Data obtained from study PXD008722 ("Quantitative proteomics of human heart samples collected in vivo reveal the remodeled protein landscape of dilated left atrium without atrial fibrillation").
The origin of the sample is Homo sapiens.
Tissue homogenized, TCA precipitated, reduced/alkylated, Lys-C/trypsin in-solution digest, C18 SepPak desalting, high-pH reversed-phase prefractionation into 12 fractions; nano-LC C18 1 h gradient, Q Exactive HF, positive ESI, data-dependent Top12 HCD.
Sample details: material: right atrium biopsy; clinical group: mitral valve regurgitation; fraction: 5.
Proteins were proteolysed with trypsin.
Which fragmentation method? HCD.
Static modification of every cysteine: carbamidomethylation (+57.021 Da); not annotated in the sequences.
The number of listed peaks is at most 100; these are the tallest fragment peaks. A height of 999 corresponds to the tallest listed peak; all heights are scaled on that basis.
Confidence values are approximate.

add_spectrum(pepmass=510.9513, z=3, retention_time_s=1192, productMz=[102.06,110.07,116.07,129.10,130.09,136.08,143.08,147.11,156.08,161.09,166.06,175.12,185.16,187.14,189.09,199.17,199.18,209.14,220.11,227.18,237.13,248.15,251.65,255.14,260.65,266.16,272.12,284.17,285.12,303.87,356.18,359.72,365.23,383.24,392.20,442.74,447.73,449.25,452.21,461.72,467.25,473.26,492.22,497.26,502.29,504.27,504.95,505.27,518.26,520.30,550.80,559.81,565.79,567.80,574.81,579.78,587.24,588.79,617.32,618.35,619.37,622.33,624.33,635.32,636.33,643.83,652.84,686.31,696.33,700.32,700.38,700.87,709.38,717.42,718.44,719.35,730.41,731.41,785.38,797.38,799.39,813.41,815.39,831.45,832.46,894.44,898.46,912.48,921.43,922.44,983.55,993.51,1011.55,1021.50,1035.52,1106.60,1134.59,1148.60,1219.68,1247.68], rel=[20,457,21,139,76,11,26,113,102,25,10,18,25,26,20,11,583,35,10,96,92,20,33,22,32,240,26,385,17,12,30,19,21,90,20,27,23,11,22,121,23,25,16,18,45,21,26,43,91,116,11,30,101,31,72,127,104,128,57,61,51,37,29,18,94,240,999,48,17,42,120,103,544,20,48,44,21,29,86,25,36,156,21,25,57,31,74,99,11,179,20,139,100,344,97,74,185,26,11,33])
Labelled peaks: 102.06 (imm. E), 110.07 (imm. H), 129.10 (y1-H2O+), 130.09 (y1-NH3+), 147.11 (y1+), 199.18 (a2+), 209.14 (internal-VH-CO), 227.18 (b2+), 237.13 (internal-VH), 260.65 (y4++), 266.16 (y2-H2O+), 284.17 (y2+), 359.72 (y6++), 365.23 (y3-H2O+), 383.24 (y3+), 473.26 (y12+++), 504.95 (precursor-H2O+++), 505.27 (precursor-NH3+++), 520.30 (y4+), 550.80 (y9-H2O++), 559.81 (y9++), 574.81 (b10++), 619.37 (y5+), 643.83 (y11-H2O++), 652.84 (y11++), 700.38 (y12-H2O++), 700.87 (y12-NH3++), 709.38 (y12++), 718.44 (y6+), 813.41 (b7+), 912.48 (b8+), 983.55 (a9+), 1011.55 (b9+), 1148.60 (b10+), 1219.68 (a11+), 1247.68 (b11+)
Best match: LLGEREDVVHVHK - secure, 99%
PTMs: none; Elemental formula: C67H111N21O20; Calculated monoisotopic mass: 1529.8314 Da; Intensity explained: 62%; Bond coverage: 9 of 12; Source protein: Peptidyl-glycine alpha-amidating monooxygenase (PAM, P19021); Location: 397-409; Neutral mass: 1529.832 Da